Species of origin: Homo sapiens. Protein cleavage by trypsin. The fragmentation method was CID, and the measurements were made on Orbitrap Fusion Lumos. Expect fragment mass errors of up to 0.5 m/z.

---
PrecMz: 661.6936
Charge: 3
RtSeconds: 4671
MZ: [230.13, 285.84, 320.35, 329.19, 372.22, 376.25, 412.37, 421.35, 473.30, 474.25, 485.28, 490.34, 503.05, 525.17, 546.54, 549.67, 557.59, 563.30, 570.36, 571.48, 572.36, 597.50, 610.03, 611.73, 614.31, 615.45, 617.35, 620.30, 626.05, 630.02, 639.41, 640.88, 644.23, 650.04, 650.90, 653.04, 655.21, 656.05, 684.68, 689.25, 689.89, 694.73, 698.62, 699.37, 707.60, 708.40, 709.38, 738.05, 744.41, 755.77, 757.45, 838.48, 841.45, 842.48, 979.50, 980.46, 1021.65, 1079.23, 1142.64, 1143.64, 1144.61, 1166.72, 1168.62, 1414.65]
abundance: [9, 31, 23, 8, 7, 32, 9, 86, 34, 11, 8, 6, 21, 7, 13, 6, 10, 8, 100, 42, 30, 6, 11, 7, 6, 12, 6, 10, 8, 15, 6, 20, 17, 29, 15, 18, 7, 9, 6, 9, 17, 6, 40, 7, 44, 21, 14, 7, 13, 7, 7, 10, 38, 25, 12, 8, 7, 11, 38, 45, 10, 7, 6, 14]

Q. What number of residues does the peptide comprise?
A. A total of 13 residues.

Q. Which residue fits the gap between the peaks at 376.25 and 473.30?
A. The observed gap, 97.05, agrees with the residue mass of proline (P), 97.05.

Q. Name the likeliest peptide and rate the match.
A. MLFK[+229.1629]DDYPSSPPK[+229.1629]
ID confidence: 99%
Competing matches: n/a

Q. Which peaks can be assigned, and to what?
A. {"285.84": "y3++", "329.19": "y4++", "376.25": "y1+", "412.37": "y6-H2O++", "421.35": "y6++", "473.30": "y2+", "474.25": "y2+ M+1", "490.34": "b6++", "503.05": "y7++", "570.36": "y3+", "571.48": "y3+ M+1", "620.30": "b8++", "639.41": "y4-H2O+", "656.05": "p-H2O+++", "698.62": "b10-H2O++", "707.60": "b10++", "744.41": "y5+", "755.77": "b11++", "841.45": "y6+", "842.48": "y6+ M+1", "979.50": "b6+", "980.46": "b6+ M+1", "1142.64": "b7+"}

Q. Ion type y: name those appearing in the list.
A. y1, y2, y3, y4, y5, y6 and y7.